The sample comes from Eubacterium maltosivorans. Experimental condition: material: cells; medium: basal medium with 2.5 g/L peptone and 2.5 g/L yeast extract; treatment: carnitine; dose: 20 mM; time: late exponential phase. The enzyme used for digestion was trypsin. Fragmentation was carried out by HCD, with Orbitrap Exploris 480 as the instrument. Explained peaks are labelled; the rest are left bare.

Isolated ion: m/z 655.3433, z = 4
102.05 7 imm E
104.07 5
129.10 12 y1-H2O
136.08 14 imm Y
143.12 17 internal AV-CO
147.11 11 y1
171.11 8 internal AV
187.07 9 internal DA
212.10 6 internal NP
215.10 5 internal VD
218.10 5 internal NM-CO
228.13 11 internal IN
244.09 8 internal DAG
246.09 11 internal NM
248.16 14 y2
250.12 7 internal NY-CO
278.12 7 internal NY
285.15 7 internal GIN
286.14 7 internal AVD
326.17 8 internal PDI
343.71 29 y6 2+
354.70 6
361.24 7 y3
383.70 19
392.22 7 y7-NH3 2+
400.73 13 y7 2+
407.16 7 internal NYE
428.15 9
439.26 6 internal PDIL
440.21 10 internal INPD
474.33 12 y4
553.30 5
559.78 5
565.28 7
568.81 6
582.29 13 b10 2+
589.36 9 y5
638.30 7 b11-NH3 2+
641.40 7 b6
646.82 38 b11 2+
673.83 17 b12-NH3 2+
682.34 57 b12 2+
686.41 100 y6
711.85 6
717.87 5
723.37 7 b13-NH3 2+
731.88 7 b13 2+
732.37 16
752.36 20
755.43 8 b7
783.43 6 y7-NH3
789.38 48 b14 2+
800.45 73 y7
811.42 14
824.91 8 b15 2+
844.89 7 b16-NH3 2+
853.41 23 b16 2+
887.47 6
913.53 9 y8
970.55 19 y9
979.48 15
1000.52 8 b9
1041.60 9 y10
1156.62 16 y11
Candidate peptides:
  KGDKIVNMNYEAVDAGINPDILTK (0.99)
Chemical formula: C114H188N30O38S
Calculated monoisotopic mass: 2617.3422 Da
Precursor mass error: +0.7 ppm
Matched intensity: 84%
Bond coverage: 17 of 23
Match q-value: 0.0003
From protein: Pyruvate:ferredoxin oxidoreductase (nifJ, A0A4P9C5U9)
Neutral mass: 2617.344 Da
Order taken from the database: K1-V6, M8-N9